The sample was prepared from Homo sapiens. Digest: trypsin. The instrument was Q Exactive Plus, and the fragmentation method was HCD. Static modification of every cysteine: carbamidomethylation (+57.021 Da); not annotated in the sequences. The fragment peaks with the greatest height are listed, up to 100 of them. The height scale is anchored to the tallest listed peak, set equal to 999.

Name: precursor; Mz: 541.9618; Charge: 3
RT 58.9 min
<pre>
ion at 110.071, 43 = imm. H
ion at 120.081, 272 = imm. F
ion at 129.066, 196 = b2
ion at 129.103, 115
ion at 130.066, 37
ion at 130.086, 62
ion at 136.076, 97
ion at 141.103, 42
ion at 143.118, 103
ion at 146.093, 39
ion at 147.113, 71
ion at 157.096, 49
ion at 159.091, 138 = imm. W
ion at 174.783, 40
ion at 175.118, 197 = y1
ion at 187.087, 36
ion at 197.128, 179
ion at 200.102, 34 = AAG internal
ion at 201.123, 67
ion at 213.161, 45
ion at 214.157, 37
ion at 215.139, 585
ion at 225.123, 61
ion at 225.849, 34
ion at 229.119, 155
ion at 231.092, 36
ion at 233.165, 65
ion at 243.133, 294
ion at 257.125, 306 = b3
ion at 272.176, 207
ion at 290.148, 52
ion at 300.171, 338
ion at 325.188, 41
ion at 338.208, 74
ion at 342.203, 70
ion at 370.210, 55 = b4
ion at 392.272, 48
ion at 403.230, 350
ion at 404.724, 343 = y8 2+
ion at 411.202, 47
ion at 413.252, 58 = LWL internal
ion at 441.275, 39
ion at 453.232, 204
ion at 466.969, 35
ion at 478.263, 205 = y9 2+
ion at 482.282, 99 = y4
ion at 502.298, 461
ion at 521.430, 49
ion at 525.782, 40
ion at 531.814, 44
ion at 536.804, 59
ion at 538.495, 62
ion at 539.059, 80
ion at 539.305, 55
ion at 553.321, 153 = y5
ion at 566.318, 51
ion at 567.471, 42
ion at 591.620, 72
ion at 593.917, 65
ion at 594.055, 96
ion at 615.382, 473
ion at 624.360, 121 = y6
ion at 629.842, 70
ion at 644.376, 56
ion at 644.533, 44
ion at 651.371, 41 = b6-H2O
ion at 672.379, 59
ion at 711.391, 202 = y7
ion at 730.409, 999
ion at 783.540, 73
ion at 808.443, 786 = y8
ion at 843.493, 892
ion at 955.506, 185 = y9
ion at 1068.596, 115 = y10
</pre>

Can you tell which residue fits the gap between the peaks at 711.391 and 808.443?
The step is 97.052; proline (P) has residue mass 97.053 and matches it.

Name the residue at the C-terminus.
Arginine, written R.

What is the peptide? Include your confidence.
GAQLWLFPSAAGLHR (99%)